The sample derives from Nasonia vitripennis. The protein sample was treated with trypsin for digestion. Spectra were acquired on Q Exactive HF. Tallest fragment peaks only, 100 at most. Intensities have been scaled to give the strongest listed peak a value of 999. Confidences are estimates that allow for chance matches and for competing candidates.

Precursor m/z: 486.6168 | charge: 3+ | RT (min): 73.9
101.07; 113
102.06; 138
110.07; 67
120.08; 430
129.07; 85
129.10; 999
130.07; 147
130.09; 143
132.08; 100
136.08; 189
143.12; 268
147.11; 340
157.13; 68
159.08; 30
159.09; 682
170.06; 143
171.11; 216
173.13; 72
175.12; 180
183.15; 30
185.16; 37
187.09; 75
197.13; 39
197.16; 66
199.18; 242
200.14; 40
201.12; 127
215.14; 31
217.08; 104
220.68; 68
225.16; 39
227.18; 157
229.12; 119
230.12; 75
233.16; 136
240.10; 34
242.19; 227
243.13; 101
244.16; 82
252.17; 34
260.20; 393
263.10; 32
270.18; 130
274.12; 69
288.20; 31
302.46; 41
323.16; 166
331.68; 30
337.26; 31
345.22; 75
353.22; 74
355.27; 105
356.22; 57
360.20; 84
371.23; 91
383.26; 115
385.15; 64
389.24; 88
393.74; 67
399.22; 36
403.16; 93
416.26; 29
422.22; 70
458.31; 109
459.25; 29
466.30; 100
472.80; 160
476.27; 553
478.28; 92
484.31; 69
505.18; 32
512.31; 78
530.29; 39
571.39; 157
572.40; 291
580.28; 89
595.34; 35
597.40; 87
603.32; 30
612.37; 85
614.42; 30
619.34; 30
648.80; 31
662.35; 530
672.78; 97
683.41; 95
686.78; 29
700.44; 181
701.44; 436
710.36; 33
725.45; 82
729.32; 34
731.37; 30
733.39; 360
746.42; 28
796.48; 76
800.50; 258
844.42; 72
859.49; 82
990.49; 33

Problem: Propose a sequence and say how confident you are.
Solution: LKLLEQAWSELK (prob. 99%)

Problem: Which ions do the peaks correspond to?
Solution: 101.07 (immonium Q); 102.06 (immonium E); 129.10 (y1-H2O); 130.09 (y1-NH3); 147.11 (y1); 159.09 (immonium W); 225.16 (b2-NH3); 230.12 (y4-NH3^2); 242.19 (b2); 260.20 (y2); 323.16 (y5-NH3^2); 331.68 (y5^2); 337.26 (b3-H2O); 355.27 (b3); 356.22 (internal LLE); 371.23 (y3-H2O); 385.15 (internal WSE-H2O); 389.24 (y3); 403.16 (internal WSE); 422.22 (y7-H2O^2); 476.27 (y4); 484.31 (internal KLLE); 597.40 (b5); 662.35 (y5); 725.45 (b6); 733.39 (y6); 796.48 (b7); 844.42 (y7-NH3); 990.49 (y8)
Further peaks fit a co-eluting peptide: GLVELIVAR (2+), giving 171.11 (b2); 175.12 (y1); 270.18 (b3); 345.22 (y3); 399.22 (b4); 458.31 (y4); 512.31 (b5); 571.39 (y5); 700.44 (y6)